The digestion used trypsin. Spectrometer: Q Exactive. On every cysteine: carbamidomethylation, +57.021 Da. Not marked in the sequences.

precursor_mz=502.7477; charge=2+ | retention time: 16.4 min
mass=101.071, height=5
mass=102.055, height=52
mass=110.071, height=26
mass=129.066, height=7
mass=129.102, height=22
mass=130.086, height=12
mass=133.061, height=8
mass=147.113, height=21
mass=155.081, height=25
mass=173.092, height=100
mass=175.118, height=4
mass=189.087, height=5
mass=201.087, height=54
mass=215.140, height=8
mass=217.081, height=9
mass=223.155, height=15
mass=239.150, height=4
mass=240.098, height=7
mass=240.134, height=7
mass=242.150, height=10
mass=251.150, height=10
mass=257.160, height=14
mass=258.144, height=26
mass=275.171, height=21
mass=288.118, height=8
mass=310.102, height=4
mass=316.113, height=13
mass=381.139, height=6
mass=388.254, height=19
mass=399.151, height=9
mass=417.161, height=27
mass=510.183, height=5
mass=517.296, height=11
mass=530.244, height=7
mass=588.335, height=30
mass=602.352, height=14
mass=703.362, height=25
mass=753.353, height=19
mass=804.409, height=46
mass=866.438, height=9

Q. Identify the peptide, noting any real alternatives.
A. AETDAEIQK
Reliability: near certain, 99%

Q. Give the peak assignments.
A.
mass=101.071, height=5 immonium Q
mass=102.055, height=52 immonium E
mass=110.071, height=26 n/a
mass=129.066, height=7 n/a
mass=129.102, height=22 y1-H2O
mass=130.086, height=12 y1-NH3
mass=133.061, height=8 n/a
mass=147.113, height=21 y1
mass=155.081, height=25 n/a
mass=173.092, height=100 a2
mass=175.118, height=4 n/a
mass=189.087, height=5 internal TD-CO
mass=201.087, height=54 b2
mass=215.140, height=8 n/a
mass=217.081, height=9 internal TD
mass=223.155, height=15 n/a
mass=239.150, height=4 n/a
mass=240.098, height=7 n/a
mass=240.134, height=7 n/a
mass=242.150, height=10 internal IQ
mass=251.150, height=10 n/a
mass=257.160, height=14 y2-H2O
mass=258.144, height=26 y2-NH3
mass=275.171, height=21 y2
mass=288.118, height=8 internal TDA
mass=310.102, height=4 n/a
mass=316.113, height=13 internal DAE
mass=381.139, height=6 n/a
mass=388.254, height=19 y3
mass=399.151, height=9 b4-H2O
mass=417.161, height=27 b4
mass=510.183, height=5 n/a
mass=517.296, height=11 y4
mass=530.244, height=7 n/a
mass=588.335, height=30 y5
mass=602.352, height=14 n/a
mass=703.362, height=25 y6
mass=753.353, height=19 n/a
mass=804.409, height=46 y7
mass=866.438, height=9 n/a

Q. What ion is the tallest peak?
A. The peak at m/z 173.092 comes from a2, that is, the first 2 residues (AE), charge 1+, minus CO.

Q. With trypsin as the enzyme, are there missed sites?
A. None were missed.